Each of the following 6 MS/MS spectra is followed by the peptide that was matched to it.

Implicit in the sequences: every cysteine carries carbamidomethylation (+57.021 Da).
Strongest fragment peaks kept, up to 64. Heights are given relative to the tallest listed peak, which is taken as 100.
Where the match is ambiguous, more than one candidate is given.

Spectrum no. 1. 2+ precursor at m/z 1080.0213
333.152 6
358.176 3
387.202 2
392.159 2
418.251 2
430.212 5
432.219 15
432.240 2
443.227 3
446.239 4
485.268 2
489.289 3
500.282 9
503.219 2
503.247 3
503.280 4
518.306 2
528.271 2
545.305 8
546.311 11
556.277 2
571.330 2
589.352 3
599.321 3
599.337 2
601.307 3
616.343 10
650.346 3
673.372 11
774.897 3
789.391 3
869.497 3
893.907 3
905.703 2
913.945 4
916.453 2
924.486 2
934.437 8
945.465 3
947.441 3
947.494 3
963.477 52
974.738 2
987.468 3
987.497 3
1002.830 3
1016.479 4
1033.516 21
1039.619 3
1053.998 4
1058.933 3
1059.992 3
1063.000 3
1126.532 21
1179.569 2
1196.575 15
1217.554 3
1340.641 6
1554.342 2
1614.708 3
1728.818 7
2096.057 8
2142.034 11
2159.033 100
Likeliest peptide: GQFVLAGM[Oxidation]NVYPSEFENIK
Match probability: 0.99
Competing matches: n/a
Observed mass: 2158.028 Da; Stretches of unproven order: G1-Q2, M8-N9, P12-E14, E16-K19
Peaks accounted for: 333.152 -> b3, 432.219 -> b4, 485.268 -> y4-H2O, 503.280 -> y4, 545.305 -> b5, 599.321 -> b6-NH3, 616.343 -> b6, 650.346 -> y5, 673.372 -> b7, 913.945 -> y16(2+), 934.437 -> b9, 945.465 -> y8-H2O, 963.477 -> y8, 987.497 -> y17(2+), 1016.479 -> b10-NH3, 1033.516 -> b10, 1126.532 -> y9, 1179.569 -> b11-NH3, 1196.575 -> b11, 2159.033 -> prec

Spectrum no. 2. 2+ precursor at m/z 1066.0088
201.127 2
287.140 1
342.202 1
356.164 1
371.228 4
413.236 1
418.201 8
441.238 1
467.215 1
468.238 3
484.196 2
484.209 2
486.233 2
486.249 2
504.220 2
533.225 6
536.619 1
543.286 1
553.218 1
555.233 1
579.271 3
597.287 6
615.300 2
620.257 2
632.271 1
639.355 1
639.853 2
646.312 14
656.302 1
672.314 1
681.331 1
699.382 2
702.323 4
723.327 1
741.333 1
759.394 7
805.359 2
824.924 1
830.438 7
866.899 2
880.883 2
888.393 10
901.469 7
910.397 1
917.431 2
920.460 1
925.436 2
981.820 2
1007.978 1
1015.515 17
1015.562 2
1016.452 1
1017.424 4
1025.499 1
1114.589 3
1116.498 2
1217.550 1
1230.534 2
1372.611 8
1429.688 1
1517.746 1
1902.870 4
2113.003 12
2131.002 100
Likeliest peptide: DLGLSESGEEVNAAILDEGGR
Match probability: 0.99
Competing matches: n/a
Observed mass: 2130.003 Da; Stretches of unproven order: D1-L2, G3-L4, G8-E9, E18-R21
Peaks accounted for: 201.127 -> a2, 342.202 -> ILD internal, 371.228 -> LGLS internal, 413.236 -> AILD internal, 418.201 -> y4, 468.238 -> b5-H2O, 486.249 -> b5, 533.225 -> y5, 597.287 -> b6-H2O, 615.300 -> b6, 646.312 -> y6, 702.323 -> b7, 741.333 -> b8-H2O, 759.394 -> y7, 830.438 -> y8, 866.899 -> y17(2+), 888.393 -> b9, 901.469 -> y9, 1015.515 -> y10, 1017.424 -> b10, 1114.589 -> y11, 1116.498 -> b11, 1230.534 -> b12, 1372.611 -> b14, 1429.688 -> y14, 1902.870 -> y19, 2131.002 -> prec

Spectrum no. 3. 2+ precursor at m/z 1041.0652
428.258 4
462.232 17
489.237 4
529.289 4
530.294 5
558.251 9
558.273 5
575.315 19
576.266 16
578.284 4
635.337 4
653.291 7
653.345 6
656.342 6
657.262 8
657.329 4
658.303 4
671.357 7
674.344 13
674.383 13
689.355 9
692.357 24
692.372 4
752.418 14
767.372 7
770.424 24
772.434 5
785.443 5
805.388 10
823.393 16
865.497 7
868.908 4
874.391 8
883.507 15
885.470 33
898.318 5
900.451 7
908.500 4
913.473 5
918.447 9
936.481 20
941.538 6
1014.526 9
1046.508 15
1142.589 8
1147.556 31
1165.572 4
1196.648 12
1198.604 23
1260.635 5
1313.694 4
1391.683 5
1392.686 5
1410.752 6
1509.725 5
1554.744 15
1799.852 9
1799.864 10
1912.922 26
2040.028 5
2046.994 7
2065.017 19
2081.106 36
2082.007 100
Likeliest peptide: EELVSLVLGQQPVISQEGR
Match probability: 0.90
Competing matches: n/a
Observed mass: 2080.116 Da; Stretches of unproven order: E1-S5, G9-Q11, P12-V13, Q16-R19
Peaks accounted for: 489.237 -> y4, 558.251 -> y5-H2O, 558.273 -> b5, 576.266 -> y5, 653.345 -> b6-H2O, 656.342 -> y12(2+), 671.357 -> b6, 689.355 -> y6, 752.418 -> b7-H2O, 770.424 -> b7, 865.497 -> b8-H2O, 883.507 -> b8, 885.470 -> y8, 1196.648 -> b11, 1198.604 -> y11, 1410.752 -> y13, 2081.106 -> prec
Likely also present: AVIGSTYMLTQDEVLWEK, 2+, precursor 1042.02. Ions: 462.232 -> y3, 575.315 -> y4, 674.383 -> y5, 692.357 -> b7, 823.393 -> b8, 918.447 -> y7, 936.481 -> b9, 1046.508 -> y8, 1147.556 -> y9, 1260.635 -> y10, 1391.683 -> y11, 1554.744 -> y12, 1912.922 -> y16

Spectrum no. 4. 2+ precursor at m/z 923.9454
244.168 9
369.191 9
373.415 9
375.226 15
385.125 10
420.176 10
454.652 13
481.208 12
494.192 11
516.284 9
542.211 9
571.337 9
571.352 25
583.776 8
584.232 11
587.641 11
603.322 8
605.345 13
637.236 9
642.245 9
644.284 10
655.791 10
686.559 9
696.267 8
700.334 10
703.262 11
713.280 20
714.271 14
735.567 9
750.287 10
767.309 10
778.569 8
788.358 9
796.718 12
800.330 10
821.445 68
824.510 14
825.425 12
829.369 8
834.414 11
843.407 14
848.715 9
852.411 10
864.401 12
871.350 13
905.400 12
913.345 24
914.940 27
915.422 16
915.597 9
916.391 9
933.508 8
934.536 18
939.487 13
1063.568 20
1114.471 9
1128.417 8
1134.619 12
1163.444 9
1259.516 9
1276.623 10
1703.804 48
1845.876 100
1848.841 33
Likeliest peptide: YGSFEEAELSYPVLSR
Match probability: 0.90
Competing matches: n/a
Observed mass: 1845.876 Da; Stretches of unproven order: Y1-E5, S10-Y11, P12-V13, L14-R16
Peaks accounted for: 375.226 -> y3, 571.352 -> y5, 584.232 -> b5, 713.280 -> b6, 821.445 -> y7, 913.345 -> b8, 914.940 -> prec-H2O(2+), 915.422 -> prec-NH3(2+), 934.536 -> y8, 1063.568 -> y9, 1134.619 -> y10

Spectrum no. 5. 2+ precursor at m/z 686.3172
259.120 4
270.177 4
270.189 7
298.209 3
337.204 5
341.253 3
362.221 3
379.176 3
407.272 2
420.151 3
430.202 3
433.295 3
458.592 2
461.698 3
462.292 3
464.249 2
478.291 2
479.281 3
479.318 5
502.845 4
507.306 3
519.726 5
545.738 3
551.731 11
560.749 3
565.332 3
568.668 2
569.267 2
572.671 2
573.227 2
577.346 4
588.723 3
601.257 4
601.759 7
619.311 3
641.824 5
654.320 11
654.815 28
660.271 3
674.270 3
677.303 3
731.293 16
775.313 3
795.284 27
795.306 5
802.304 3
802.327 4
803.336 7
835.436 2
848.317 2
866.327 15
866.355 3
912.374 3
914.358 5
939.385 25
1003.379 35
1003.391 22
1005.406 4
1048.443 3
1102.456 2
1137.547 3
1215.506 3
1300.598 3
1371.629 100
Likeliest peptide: AVVVHAGEDDM[Oxidation]GR
Match probability: 0.99
Competing matches: n/a
Observed mass: 1370.620 Da; Stretches of unproven order: G7-D10, M11-R13
Peaks accounted for: 270.177 -> b3, 379.176 -> y3, 430.202 -> y4-CH4SO, 551.731 -> y10(2+), 569.267 -> y11-CH4SO(2+), 577.346 -> b6, 601.257 -> y11(2+), 654.320 -> prec-CH4SO(2+), 674.270 -> y6-CH4SO, 677.303 -> prec-H2O(2+), 731.293 -> y7-CH4SO, 795.284 -> y7, 802.327 -> y8-CH4SO, 848.317 -> y8-H2O, 866.327 -> y8, 939.385 -> y9-CH4SO, 1003.391 -> y9, 1102.456 -> y10, 1300.598 -> y12, 1371.629 -> prec

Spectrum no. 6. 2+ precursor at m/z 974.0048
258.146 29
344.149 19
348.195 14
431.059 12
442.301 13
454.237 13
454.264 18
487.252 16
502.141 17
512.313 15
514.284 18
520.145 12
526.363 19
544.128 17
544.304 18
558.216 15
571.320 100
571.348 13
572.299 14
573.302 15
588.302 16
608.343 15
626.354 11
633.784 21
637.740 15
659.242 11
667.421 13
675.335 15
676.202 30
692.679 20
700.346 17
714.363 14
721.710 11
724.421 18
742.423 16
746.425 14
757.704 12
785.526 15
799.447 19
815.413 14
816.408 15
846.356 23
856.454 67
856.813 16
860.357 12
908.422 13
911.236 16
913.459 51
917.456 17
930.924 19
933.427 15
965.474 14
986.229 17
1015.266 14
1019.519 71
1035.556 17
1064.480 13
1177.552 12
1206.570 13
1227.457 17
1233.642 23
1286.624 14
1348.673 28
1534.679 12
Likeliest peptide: SGLLVEDTLYDGLPAEVR
Match probability: 0.90
Competing matches: n/a
Observed mass: 1945.995 Da; Stretches of unproven order: S1-L3, L4-E6, G12-L13, P14-R18
Peaks accounted for: 258.146 -> b3, 571.320 -> y5, 714.363 -> b7, 815.413 -> b8, 856.454 -> y8, 1019.519 -> y9, 1206.570 -> b11, 1233.642 -> y11, 1348.673 -> y12

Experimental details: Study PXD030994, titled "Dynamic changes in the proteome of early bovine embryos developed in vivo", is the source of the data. Sample origin: Bos taurus. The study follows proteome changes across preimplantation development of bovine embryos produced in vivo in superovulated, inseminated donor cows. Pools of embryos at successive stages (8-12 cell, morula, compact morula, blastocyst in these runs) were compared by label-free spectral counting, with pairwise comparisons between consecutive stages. Protease for the digest: trypsin. The instrument was timsTOF Pro.